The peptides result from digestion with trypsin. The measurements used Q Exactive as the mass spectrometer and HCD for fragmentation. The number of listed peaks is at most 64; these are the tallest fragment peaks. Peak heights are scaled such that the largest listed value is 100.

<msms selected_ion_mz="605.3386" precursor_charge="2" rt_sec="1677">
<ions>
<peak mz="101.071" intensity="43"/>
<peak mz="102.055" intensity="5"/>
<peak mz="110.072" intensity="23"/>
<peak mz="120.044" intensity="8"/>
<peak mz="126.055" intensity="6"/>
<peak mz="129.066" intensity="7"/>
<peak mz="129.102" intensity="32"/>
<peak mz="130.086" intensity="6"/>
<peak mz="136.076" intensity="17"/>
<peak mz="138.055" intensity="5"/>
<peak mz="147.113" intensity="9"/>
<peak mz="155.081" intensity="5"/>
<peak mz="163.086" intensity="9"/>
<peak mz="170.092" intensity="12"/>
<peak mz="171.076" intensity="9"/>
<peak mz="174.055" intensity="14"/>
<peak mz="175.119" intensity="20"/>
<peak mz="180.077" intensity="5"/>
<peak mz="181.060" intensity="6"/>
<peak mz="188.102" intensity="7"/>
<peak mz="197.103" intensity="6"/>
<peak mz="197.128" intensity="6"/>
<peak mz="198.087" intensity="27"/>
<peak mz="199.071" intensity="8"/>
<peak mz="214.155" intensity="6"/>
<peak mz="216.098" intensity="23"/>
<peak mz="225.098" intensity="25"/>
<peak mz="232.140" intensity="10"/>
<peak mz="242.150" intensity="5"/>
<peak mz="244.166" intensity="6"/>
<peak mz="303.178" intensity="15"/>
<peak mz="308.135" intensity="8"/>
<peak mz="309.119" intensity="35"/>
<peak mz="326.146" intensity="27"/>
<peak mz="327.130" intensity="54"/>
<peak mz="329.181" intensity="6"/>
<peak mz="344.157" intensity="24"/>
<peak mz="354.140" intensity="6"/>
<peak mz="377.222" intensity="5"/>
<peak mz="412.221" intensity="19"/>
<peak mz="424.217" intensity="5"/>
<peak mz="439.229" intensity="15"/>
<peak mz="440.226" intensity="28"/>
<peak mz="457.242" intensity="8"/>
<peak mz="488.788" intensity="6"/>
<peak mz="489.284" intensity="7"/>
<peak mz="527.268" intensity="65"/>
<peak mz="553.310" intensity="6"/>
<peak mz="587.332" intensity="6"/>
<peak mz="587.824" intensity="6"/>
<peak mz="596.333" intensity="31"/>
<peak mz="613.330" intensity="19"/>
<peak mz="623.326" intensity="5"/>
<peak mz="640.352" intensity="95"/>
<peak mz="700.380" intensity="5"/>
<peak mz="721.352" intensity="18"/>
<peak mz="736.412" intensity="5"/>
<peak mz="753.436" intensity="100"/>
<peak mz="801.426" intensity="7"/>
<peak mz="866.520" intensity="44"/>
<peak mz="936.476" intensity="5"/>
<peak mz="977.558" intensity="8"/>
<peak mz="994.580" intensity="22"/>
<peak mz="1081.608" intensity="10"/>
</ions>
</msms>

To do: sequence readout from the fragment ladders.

Neutral precursor mass: 1208.663 Da, from m/z 605.3386 at charge 2+.

Reading from the C-terminal end, the y series starts at water plus a proton (19.018):
y1 175.119: +156.101 = R
y2 232.140: +57.021 = G
y3 303.178: +71.038 = A
y5 527.268: +224.090 = a gap that could be H + S
y6 640.352: +113.084 = L/I
y7 753.436: +113.084 = L/I
y8 866.520: +113.084 = L/I
y9 994.580: +128.060 = Q
y10 1081.608: +87.028 = S
Last y -> MH+ (whole peptide): 128.06 = Q

b-ion series, N-terminus onward, starting at 1.007 (a proton):
b2 216.098: +215.091 = a gap that could be N + T, or Q + S
b3 344.157: +128.059 = Q
b4 457.242: +113.085 = L/I

What the steps support is QSQLLL[224.090]AGR; they leave the rest open. I and L are not distinguished.

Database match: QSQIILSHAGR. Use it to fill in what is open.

SH weighs 224.091, for the gap of 224.090.
Peptide mass: 1208.663 Da (calculated).

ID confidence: confident, 99%
Interpreted peaks:
  753.436 y(7)
  640.352 y(6)
  527.268 y(5)
  327.130 b(3)-NH3
  866.520 y(8)
  101.071 a(1)
  596.333 parent-H2O²⁺
  326.146 b(3)-H2O
  198.087 b(2)-H2O
  225.098 int SH
  344.157 b(3)
  110.072 imm(H)
  216.098 b(2)
  994.580 y(9)
  175.119 y(1)
  439.229 b(4)-H2O
  303.178 y(3)
  232.140 y(2)
  1081.608 y(10)
  199.071 b(2)-NH3
  977.558 y(9)-NH3
  457.242 b(4)
  188.102 a(2)
  129.066 int AG
  489.284 y(9)-NH3²⁺
  214.155 int QI-CO
  197.103 int SH-CO
  329.181 int SQI
  488.788 y(9)-H2O²⁺
  242.150 int QI
  736.412 y(7)-NH3
  623.326 y(6)-NH3
  377.222 y(7)²⁺